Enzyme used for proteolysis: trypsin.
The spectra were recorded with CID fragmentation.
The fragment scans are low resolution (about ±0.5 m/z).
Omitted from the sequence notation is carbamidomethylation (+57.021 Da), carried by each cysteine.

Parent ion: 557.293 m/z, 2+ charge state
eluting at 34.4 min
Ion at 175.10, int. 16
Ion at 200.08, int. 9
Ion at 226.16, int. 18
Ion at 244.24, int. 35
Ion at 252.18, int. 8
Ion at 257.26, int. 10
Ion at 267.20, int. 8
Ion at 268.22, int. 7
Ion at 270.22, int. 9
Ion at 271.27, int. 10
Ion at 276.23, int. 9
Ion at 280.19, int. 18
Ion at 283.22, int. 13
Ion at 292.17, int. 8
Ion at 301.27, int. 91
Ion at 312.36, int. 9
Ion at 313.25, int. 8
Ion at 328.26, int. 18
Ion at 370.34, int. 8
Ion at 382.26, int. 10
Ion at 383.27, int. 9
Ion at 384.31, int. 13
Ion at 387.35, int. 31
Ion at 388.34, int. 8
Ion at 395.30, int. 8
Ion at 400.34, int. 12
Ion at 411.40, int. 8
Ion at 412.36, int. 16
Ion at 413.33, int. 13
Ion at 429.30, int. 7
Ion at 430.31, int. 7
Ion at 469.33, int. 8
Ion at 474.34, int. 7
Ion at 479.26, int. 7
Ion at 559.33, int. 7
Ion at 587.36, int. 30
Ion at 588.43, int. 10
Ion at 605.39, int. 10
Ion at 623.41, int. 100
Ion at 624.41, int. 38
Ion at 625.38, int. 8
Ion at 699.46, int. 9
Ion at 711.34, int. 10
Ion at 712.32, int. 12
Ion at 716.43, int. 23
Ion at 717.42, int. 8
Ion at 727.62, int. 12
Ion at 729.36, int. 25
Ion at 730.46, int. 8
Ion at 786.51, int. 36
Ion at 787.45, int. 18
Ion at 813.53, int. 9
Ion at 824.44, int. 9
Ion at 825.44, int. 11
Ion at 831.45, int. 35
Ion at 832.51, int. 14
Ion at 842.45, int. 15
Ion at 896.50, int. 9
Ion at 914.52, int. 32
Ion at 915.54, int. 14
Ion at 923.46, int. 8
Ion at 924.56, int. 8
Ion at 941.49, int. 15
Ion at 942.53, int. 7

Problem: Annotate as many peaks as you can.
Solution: 175.10 = y1, 276.23 = y2, 413.33 = y3, 623.41 = y5, 312.36 = y5++, 786.51 = y6, 914.52 = y7, 200.08 = b2, 328.26 = b3, 395.30 = y3-H2O, 605.39 = y5-H2O, 896.50 = y7-H2O, 474.34 = b4-NH3, 624.41 = y5 isotope, 787.45 = y6 isotope, 915.54 = y7 isotope

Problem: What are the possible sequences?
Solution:
* AQQYPLHTR | 99%

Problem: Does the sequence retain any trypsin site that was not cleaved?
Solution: No missed cleavages.

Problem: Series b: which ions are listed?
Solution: b2 and b3.

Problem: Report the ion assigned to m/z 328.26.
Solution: Peak m/z 328.26 -> b3: the first 3 residues (AQQ), charge 1+.